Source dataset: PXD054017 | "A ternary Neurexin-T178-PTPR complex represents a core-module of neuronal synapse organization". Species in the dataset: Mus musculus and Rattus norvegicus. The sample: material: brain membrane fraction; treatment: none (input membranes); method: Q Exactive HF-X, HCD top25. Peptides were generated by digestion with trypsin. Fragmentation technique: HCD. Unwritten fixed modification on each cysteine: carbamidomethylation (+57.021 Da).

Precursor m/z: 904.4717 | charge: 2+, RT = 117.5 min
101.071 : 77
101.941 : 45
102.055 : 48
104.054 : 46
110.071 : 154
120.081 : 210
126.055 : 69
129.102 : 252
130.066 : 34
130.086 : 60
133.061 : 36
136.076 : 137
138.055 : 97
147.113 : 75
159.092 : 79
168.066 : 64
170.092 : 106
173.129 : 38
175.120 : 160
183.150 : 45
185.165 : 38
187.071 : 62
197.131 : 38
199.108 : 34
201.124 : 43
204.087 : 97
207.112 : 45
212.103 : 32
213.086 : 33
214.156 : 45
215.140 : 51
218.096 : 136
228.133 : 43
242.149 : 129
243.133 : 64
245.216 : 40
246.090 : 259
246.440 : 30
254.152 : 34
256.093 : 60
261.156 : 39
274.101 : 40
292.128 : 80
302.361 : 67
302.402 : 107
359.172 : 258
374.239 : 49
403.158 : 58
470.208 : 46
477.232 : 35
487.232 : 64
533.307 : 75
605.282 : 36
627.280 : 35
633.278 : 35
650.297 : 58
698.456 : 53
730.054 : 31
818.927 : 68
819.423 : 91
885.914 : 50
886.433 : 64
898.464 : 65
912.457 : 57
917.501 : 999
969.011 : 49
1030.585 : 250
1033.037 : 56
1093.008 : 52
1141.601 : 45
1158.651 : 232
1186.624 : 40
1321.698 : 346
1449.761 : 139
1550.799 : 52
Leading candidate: NMLQYQLPSSLSSLAR, 0.99
Cleavages seen: 8 of 15
Neutral mass: 1806.929 Da
Fragment assignments: 175.120 is y1, 533.307 is y5, 917.501 is y9, 1030.585 is y10, 1158.651 is y11, 1321.698 is y12, 246.090 is b2, 359.172 is b3, 487.232 is b4, 650.297 is b5, 1141.601 is y11-NH3, 470.208 is b4-NH3, 633.278 is b5-NH3, 218.096 is a2, 173.129 is int(SL-CO), 201.124 is int(SL), 214.156 is int(LQ-CO), 242.149 is int(LQ), 292.128 is int(QY), 101.071 is Imm-Q, 104.054 is Imm-M, 136.076 is Imm-Y